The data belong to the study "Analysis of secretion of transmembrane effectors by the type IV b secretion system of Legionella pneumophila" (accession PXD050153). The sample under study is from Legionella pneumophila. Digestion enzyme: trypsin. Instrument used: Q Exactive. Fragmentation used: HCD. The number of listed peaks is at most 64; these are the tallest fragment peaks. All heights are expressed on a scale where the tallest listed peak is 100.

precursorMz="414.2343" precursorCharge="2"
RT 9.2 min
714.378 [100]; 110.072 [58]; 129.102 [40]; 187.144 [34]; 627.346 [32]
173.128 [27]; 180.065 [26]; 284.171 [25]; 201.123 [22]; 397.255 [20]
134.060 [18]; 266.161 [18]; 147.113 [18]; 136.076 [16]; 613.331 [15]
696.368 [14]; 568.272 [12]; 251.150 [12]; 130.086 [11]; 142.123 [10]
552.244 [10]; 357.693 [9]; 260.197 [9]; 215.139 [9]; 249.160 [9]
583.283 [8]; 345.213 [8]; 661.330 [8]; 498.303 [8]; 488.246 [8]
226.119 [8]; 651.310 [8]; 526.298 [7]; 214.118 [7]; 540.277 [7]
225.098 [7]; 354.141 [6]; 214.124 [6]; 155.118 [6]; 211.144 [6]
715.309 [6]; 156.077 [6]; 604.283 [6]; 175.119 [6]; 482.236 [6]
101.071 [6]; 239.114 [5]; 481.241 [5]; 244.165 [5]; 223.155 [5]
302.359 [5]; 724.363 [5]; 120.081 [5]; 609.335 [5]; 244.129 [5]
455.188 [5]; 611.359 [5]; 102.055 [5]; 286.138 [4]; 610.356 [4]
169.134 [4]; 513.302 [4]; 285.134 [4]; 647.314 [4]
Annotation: 110.072: imm. H; 187.144: a2+; 215.139: b2+; 260.197: y2+; 354.141: int. DTH; 357.693: y6++; 397.255: y3+; 455.188: int. TDTH; 482.236: int. DTHK; 498.303: y4+; 540.277: a5+; 568.272: b5+; 613.331: y5+; 696.368: b6+; 714.378: y6+
Peptide: LTDTHKL
P(correct): 99%
Formula: C36H62N10O12
Mass error: -1.0 ppm
Bonds covered: 6 of 6
Measured neutral mass: 826.454 Da
Residues the ladder does not order: none